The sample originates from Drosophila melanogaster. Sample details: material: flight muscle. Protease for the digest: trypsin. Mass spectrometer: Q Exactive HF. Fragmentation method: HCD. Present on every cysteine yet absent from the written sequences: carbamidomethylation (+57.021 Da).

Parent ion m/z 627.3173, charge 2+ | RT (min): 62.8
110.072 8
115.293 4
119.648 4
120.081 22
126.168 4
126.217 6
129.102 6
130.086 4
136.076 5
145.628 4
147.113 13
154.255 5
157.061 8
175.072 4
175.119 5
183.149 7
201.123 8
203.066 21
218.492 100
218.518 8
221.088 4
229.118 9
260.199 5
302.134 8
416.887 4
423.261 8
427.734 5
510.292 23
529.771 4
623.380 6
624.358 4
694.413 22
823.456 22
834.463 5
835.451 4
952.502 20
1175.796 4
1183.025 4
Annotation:
| m/z | ion |
|---|---|
| 147.11 | y1 +K |
| 260.20 | y2 +L |
| 423.26 | y3 +Y |
| 510.29 | y4 +S |
| 623.38 | y5 +L |
| 694.41 | y6 +A |
| 823.46 | y7 +E |
| 952.50 | y8 +E |
| 203.07 | b2 +SD |
| 302.13 | b3 +V |
| 129.10 | y1-H2O |
| 130.09 | y1-NH3 |
| 175.07 | a2 |
| 136.08 | imm Y |
Candidate: SDVEEALSYLK
Assignment confidence: 0.99
Runners-up: none
Mods: none
Formula: C55H88N12O21
Theoretical neutral mass: 1252.6187 Da
Share of listed intensity explained: 41%
Cleavages seen: 9 of 10
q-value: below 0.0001
Protein: Fructose-1,6-bisphosphatase isozyme 2 (Fbp, A0A0U1RVK6)
Protein positions: 333-343
Protein's organism: Drosophila melanogaster
Neutral mass: 1252.620 Da